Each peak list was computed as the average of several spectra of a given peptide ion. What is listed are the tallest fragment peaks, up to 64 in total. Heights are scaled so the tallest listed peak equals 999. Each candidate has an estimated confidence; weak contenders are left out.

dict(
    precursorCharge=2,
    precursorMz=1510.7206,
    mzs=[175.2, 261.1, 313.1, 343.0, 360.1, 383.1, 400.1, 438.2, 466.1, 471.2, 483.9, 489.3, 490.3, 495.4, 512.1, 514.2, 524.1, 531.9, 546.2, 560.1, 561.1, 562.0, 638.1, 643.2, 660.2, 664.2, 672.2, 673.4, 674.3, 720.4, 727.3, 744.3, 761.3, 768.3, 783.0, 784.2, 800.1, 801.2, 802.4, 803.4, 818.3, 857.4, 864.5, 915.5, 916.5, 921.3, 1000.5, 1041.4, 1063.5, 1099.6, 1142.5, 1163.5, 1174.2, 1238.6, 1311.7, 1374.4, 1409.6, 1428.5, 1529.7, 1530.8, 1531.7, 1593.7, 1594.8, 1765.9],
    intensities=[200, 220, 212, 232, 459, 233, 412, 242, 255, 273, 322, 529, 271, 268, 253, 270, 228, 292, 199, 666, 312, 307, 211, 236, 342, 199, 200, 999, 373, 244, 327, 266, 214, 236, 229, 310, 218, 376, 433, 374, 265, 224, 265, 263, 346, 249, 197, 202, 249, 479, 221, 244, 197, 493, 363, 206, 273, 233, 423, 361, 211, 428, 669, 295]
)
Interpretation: LM[+15.9949]NGNNTGPINLGN[+0.9840]PGEFTM[+15.9949]LELAENVK
Conf.: 0.90
Other contenders: LM[+15.9949]NGNNTGPINLGNPGEFTM[+15.9949]LELAEN[+0.9840]VK, 0.05
Localization is not certain.
Bonds covered: 14 of 27
Identified fragments, assuming the first:
b2: 261.1
y3-NH3: 343.0
y3: 360.1
y4-H2O: 471.2
y4: 489.3
b5: 546.2
y5: 560.1
y5 M+1: 561.1
b6-NH3: 643.2
b6: 660.2
y6: 673.4
y6 M+1: 674.3
b7-NH3: 744.3
b7: 761.3
b8-H2O: 800.1
b8-NH3: 801.2
y7: 802.4
b8: 818.3
y8 or b9: 915.5
a10: 1000.5
b11: 1142.5
y10: 1163.5
b12-NH3 or y23 2+: 1238.6
b14-H2O: 1409.6
y14: 1593.7
y16: 1765.9

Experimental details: The sample was taken from Zea mays. MS2 fragmentation method: HCD. Expect fragment mass errors of up to 0.5 m/z.